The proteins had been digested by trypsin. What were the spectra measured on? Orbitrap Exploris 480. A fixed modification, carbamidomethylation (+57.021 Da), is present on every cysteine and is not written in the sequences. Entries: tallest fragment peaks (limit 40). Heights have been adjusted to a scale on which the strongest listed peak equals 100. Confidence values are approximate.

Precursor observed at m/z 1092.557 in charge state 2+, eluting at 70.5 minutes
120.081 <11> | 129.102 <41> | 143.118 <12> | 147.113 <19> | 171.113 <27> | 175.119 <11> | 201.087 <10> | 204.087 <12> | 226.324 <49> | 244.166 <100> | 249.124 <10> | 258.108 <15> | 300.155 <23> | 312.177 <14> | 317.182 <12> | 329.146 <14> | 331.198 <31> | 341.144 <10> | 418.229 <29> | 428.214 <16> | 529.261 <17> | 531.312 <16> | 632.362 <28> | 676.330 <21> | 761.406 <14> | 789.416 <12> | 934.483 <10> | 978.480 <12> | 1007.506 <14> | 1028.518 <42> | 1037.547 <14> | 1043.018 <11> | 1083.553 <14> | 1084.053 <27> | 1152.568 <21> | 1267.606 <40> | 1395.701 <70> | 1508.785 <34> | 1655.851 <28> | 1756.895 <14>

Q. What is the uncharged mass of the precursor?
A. 2183.099 Da, found by subtracting 1.00728 from the m/z and multiplying the difference by 2.

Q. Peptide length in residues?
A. Residues: 19.

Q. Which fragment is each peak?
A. 147.113 (y1), 244.166 (y2), 331.198 (y3), 418.229 (y4), 531.312 (y5), 632.362 (y6), 761.406 (y7), 1037.547 (y9), 1152.568 (y10), 1267.606 (y11), 1395.701 (y12), 1508.785 (y13), 1655.851 (y14), 1756.895 (y15), 1007.506 (y17^2), 1043.018 (y18^2), 171.113 (b2), 300.155 (b3), 428.214 (b4), 529.261 (b5), 676.330 (b6), 789.416 (b7), 129.102 (y1-H2O), 143.118 (a2), 1083.553 (parent-H2O^2), 1084.053 (parent-NH3^2), 201.087 (internal AE), 249.124 (internal TF), 258.108 (internal EQ), 329.146 (internal AEQ), 120.081 (Imm-F)

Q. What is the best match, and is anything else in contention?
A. VAEQTFIKDDYLETLSSPK
Confidence: firm, 99%
Also possible: n/a

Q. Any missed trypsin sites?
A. 1 skipped, after K8.

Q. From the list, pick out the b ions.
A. b2, b3, b4, b5, b6 and b7.